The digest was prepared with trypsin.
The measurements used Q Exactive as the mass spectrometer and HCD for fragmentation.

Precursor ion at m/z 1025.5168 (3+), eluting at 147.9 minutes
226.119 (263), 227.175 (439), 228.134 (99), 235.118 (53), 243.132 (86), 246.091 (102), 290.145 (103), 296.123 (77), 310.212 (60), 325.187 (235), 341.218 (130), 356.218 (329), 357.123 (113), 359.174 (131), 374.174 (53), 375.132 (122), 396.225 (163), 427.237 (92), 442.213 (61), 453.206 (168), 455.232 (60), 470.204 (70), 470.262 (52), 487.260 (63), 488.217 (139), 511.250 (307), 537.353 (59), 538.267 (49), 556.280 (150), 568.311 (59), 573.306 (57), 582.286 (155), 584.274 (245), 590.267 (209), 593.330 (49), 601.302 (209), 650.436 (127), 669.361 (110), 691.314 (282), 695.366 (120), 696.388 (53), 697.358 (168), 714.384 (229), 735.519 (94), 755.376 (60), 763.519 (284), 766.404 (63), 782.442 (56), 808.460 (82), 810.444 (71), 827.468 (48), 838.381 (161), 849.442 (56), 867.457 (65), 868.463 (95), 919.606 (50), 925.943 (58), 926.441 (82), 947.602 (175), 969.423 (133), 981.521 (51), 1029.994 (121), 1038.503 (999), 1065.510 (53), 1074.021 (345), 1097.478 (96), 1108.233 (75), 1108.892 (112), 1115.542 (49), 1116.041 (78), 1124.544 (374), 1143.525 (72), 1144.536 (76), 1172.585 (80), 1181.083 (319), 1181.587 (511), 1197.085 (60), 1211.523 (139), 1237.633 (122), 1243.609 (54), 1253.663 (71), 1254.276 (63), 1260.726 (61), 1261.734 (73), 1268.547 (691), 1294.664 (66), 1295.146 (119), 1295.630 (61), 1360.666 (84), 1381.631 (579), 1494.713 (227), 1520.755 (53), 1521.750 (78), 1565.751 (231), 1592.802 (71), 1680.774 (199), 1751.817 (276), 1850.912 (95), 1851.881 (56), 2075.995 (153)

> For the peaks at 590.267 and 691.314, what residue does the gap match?
The gap is 101.047, which matches threonine (T), residue mass 101.048.

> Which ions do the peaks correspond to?
290.145 y2, 453.206 y3, 590.267 y4, 691.314 y5, 838.381 y6, 969.423 y7, 1097.478 y8, 1211.523 y9, 1268.547 y10, 1381.631 y11, 1494.713 y12, 1565.751 y13, 1680.774 y14, 1751.817 y15, 925.943 y16^2, 2075.995 y18, 1038.503 y18^2, 1074.021 y19^2, 1124.544 y20^2, 1181.083 y21^2, 1237.633 y22^2, 227.175 b2, 356.218 b3, 487.260 b4, 601.302 b5, 714.384 b6, 827.468 b7, 1029.994 y18-NH3^2, 1065.510 y19-NH3^2, 1115.542 y20-H2O^2, 584.274 b5-NH3, 697.358 b6-NH3, 810.444 b7-NH3, 573.306 a5, 226.119 PQ internal, 228.134 NL internal, 243.132 LE internal, 246.091 MN internal, 325.187 PQV internal, 341.218 NLL internal, 357.123 EMN-H2O internal, 359.174 MNL internal, 374.174 LEM internal, 375.132 EMN internal, 396.225 APQV internal, 488.217 LEMN internal, 511.250 PQVAD internal, 582.286 PQVADA internal, 926.441 y16^2 M+1, 1116.041 y20-H2O^2 M+1, 1181.587 y21^2 M+1

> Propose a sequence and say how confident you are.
{"LLEMNLLTAPQVADAILGNQMFTHYDR": "99%"}

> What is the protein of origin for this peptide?
Clathrin heavy chain (NEMVEDRAFT_v1g163153, A7RVC0), residues 585 to 611.

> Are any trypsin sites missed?
Missed sites: 0.

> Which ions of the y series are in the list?
y2, y3, y4, y5, y6, y7, y8, y9, y10, y11, y12, y13, y14, y15, y16, y18, y19, y20, y21 and y22.